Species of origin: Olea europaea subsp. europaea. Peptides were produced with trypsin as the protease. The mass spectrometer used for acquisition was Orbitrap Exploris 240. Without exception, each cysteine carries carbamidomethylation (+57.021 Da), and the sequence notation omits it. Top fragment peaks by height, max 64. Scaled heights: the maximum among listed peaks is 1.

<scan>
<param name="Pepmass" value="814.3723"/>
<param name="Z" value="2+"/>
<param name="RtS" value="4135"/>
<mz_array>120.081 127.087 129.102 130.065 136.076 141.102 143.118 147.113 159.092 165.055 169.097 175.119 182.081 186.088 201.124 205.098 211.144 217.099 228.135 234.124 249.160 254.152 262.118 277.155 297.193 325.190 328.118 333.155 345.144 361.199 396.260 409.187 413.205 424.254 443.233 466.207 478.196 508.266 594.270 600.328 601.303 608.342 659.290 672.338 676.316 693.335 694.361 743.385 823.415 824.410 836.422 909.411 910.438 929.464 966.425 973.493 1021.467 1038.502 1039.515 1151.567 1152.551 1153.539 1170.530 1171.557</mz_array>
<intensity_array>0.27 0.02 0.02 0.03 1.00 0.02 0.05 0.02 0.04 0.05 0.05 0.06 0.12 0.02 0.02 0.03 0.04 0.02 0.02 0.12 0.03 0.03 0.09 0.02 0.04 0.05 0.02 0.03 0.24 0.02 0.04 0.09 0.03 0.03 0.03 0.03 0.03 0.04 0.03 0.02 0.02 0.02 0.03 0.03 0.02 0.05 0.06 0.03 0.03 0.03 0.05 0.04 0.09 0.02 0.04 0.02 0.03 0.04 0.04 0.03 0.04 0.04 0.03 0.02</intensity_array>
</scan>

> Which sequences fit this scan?
NFFGQVDTGFGIYY (confidence 99%)

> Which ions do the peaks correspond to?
{"immonium F": 120.081, "immonium Y": 136.076, "y1": 182.081, "internal GQ": 186.088, "internal FG": 205.098, "internal QV": 228.135, "a2": 234.124, "internal IY-CO": 249.160, "b2": 262.118, "internal IY": 277.155, "internal FGQ": 333.155, "y2": 345.144, "b3": 409.187, "b4": 466.207, "b5": 594.270, "b6-NH3": 676.316, "b6": 693.335, "b8": 909.411, "b9": 966.425, "b11": 1170.530}

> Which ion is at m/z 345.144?
Peak m/z 345.144 -> y2: the last 2 residues (YY), charge 1+.

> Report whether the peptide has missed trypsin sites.
No.

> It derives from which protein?
Gnk2-homologous domain-containing protein (OLEA9_A061082, A0A8S0PDB5), residues 122 to 135; number of other genes with the same peptide: 2.